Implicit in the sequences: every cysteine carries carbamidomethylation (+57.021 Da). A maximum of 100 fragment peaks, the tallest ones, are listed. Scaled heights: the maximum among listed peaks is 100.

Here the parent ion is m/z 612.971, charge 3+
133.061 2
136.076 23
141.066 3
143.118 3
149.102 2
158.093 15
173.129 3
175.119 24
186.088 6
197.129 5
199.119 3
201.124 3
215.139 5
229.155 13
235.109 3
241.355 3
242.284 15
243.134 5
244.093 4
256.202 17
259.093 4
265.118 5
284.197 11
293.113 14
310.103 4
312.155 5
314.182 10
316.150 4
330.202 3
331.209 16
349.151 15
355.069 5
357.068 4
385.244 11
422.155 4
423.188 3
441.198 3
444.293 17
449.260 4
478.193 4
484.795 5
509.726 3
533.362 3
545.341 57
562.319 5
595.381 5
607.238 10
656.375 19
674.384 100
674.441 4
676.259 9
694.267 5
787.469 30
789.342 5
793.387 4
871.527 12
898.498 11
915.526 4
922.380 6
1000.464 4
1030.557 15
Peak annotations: 674.384 -> y5, 545.341 -> y4, 787.469 -> y6, 175.119 -> y1, 136.076 -> immonium Y, 656.375 -> y5-H2O, 444.293 -> y3, 331.209 -> y2, 1030.557 -> y8, 158.093 -> a2, 349.151 -> b3, 293.113 -> int. YE, 898.498 -> y7-NH3, 314.182 -> y2-NH3, 607.238 -> b5, 676.259 -> b6-H2O, 186.088 -> b2, 922.380 -> b8, 197.129 -> int. TL-H2O, 215.139 -> int. TL, 694.267 -> b6, 789.342 -> b7-H2O, 243.134 -> int. LE, 265.118 -> int. YE-CO, 244.093 -> int. DQ, 316.150 -> int. SLD, 915.526 -> y7, 259.093 -> int. EE, 449.260 -> y7-H2O 2+, 422.155 -> int. YEE, 478.193 -> b4, 201.124 -> int. SL, 235.109 -> int. AY, 173.129 -> int. SL-CO
Candidate: NAYEESLDQLETLK[Formyl]R [probable, 90%]
Mods: formylation on K14; Monoisotopic mass: 1835.8901 Da; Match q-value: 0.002; Observed mass: 1835.891 Da; Order not fixed by the main ion series: N1-A2

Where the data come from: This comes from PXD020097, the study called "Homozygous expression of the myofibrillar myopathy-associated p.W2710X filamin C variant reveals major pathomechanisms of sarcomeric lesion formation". The origin of the sample is Mus musculus. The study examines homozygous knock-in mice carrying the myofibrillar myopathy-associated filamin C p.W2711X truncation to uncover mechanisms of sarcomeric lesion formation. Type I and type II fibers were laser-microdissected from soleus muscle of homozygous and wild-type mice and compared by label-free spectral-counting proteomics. Sample conditions: material: soleus muscle fiber sarcoplasm, laser-microdissected; extract: tryptic digest. Proteins were digested with trypsin. Measurements were performed with Q Exactive as the instrument.